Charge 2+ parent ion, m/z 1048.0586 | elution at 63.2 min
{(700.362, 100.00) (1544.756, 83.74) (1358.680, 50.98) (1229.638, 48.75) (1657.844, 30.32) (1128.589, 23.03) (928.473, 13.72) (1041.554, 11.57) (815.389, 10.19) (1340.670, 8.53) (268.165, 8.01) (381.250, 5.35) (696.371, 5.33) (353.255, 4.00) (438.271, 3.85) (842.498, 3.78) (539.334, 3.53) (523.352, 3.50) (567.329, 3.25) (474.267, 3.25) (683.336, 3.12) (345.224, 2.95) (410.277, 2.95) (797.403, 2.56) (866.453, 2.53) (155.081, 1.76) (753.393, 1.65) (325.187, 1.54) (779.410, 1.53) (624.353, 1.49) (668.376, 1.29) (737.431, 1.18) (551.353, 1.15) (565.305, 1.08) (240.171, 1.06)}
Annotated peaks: 345.224 y3, 474.267 y4, 700.362 y6, 815.389 y7, 928.473 y8, 1041.554 y9, 1128.589 y10, 1229.638 y11, 1358.680 y12, 1544.756 y13, 1657.844 y14, 268.165 b3, 325.187 b4, 438.271 b5, 551.353 b6, 737.431 b7, 683.336 y6-NH3, 1340.670 y12-H2O, 240.171 a3, 410.277 a5, 155.081 internal PG, 381.250 internal IPGL, 567.329 internal PGLLW, 696.371 internal PGLLWE
Plausible peptides:
1. GIPGLLWETSLLDPEEGIR: very high
Modified residues: none | Calculated monoisotopic mass: 2094.0997 Da | Precursor error: +1.4 ppm | Bond coverage: 13 of 18 | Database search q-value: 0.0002 | Measured neutral mass: 2094.103 Da | Stretches of unproven order: G1-P3, P14-E15, G17-R19

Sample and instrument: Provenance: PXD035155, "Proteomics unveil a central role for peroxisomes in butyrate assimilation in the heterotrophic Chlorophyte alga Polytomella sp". The material is from Polytomella sp. SAG 198.80. Total cell proteins stacked in 12% SDS-PAGE, in-gel trypsin digestion; nanoLC-MS/MS on Ultimate 3000 RSLCnano with C18 column (80 min gradient) and Q Exactive HF; label-free MS1 quantification. Experimental condition: strain: SAG 198.80; material: cells; medium: HAP medium with acetate (1 gC/L); time: exponential growth phase. Digestion: trypsin. The instrument in this experiment was Q Exactive HF.